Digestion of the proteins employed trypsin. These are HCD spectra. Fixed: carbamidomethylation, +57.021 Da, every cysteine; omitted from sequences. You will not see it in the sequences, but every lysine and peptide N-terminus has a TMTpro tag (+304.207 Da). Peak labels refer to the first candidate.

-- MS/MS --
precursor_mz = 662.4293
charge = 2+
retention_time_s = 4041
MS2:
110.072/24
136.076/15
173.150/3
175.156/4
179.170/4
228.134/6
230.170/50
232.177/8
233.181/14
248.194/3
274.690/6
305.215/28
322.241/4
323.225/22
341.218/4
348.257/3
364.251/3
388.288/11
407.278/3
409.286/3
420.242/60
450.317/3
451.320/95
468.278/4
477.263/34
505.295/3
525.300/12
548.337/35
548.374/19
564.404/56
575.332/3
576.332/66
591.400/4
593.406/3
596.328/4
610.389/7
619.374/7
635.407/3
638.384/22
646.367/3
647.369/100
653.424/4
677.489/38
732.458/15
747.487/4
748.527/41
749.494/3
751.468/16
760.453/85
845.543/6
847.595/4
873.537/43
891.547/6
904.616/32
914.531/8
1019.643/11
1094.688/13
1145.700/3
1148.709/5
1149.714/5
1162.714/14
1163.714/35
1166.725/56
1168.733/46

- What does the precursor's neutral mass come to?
  Taking the proton mass 1.00728 off the m/z and then multiplying by 2 gives 1322.844 Da.

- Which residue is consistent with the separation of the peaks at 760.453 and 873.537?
  For a gap of 113.084, the match is leucine or isoleucine (L/I), with residue mass 113.084.

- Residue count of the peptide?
  A total of 7 residues.

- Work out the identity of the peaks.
  * 451.32 = y1
* 564.40 = y2
* 677.49 = y3
* 748.53 = y4
* 847.60 = y5
* 904.62 = y6
* 420.24 = b1
* 477.26 = b2
* 576.33 = b3
* 647.37 = b4
* 760.45 = b5
* 873.54 = b6
* 548.34 = a3
* 619.37 = a4
* 732.46 = a5
* 845.54 = a6
* 653.42 = precursor-H2O²⁺
* 228.13 = int. GVA
* 341.22 = int. GVAL
* 305.22 = tag ion

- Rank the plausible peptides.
  DGVALLK, very high, 99%

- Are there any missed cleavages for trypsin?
  No site was missed.

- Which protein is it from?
  Nucleolar protein 6 (NOL6, Q9H6R4, Homo sapiens), residues 326 to 332.

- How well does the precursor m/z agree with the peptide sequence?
  m/z calculated: 662.4282. Resulting error: +1.6 ppm.